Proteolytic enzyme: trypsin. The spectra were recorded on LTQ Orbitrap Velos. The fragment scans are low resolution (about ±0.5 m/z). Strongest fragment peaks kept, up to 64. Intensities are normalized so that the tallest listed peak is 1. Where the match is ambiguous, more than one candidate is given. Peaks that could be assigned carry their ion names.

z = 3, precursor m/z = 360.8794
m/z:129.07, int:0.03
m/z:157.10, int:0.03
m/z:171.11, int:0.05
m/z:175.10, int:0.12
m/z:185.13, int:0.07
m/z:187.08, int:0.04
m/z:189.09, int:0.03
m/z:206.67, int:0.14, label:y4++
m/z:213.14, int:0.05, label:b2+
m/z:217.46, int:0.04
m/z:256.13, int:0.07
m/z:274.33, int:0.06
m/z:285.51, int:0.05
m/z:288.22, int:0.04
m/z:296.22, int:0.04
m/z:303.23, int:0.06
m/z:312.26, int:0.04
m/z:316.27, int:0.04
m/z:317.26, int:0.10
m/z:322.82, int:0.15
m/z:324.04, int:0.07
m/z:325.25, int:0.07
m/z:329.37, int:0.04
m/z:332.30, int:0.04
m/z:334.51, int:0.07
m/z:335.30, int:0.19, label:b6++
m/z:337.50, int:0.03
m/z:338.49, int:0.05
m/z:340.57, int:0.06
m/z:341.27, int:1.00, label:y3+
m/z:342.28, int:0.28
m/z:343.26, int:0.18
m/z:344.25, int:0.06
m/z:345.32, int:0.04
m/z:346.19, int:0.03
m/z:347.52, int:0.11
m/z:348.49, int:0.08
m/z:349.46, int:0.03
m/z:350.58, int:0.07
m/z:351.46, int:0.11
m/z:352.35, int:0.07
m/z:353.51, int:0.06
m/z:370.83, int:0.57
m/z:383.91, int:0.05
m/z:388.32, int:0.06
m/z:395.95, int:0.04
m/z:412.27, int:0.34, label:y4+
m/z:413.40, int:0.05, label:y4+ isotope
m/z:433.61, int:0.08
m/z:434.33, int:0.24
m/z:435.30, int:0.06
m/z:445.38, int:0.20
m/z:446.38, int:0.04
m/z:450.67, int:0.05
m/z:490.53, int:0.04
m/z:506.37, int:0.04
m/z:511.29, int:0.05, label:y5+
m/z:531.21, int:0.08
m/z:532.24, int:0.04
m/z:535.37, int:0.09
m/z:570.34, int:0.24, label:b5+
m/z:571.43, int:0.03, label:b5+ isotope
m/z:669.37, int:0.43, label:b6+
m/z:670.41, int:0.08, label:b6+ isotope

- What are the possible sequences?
    IVEIDVAPPK: very strong

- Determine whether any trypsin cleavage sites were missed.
  None were missed.

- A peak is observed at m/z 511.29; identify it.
  The peak at m/z 511.29 is the ion y5+, which here means the last 5 residues (VAPPK), charge 1+.

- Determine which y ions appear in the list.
  y3, y4 and y5.